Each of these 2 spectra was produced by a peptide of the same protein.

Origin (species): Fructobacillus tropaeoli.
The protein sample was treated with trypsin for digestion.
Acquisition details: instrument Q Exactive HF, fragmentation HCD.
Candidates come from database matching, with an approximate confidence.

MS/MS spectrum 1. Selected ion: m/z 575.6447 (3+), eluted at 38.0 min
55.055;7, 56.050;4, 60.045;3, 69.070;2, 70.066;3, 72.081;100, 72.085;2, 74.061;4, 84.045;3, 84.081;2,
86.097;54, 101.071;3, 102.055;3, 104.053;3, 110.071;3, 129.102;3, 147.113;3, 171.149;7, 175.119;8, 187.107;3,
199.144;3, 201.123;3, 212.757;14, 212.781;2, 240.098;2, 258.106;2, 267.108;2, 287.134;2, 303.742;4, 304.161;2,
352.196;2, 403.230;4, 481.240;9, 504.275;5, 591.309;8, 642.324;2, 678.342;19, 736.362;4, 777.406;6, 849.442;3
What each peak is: imm S at 60.045; imm P at 70.066; imm V at 72.081; imm T at 74.061; imm E-H2O at 84.045; imm L/I at 86.097; imm E at 102.055; imm H at 110.071; VV-CO internal at 171.149; y1 at 175.119; VS internal at 187.107; VV internal at 199.144; TV internal at 201.123; HE internal at 267.108; y2-NH3 at 287.134; y2 at 304.161; b3 at 352.196; y3 at 403.230; b4 at 481.240; y4 at 504.275; y5 at 591.309; y6 at 678.342; b7 at 736.362; y7 at 777.406; b8 at 849.442
Best match: LTHEPTGIVVSSTVER
How sure: 99%

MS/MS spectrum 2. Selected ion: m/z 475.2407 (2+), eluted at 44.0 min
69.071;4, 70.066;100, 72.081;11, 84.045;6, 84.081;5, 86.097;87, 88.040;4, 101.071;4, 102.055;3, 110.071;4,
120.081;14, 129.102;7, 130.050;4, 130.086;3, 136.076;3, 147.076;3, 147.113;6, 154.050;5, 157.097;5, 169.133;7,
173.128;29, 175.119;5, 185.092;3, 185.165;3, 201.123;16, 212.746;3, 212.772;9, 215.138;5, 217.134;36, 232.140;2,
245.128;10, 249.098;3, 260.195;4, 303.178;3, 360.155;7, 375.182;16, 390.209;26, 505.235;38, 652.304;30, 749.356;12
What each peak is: imm P at 70.066; imm L/I at 86.097; imm D at 88.040; imm F at 120.081; SP-CO internal at 157.097; a2 at 173.128; y1 at 175.119; SP internal at 185.092; b2 at 201.123; PF-CO internal at 217.134; y2 at 232.140; PF internal at 245.128; y3 at 303.178; PFD internal at 360.155; y7++ at 375.182; y4 at 390.209; y5 at 505.235; y6 at 652.304; y7 at 749.356
Best match: ISPFDSAGR
How sure: 99%

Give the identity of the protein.
Peptide chain release factor 2 (prfB, A0A3F3H475).

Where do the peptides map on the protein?
ISPFDSAGR (204-212), LTHEPTGIVVSSTVER (263-278).

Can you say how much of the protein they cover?
That is 25 of 372 residues, so 7%.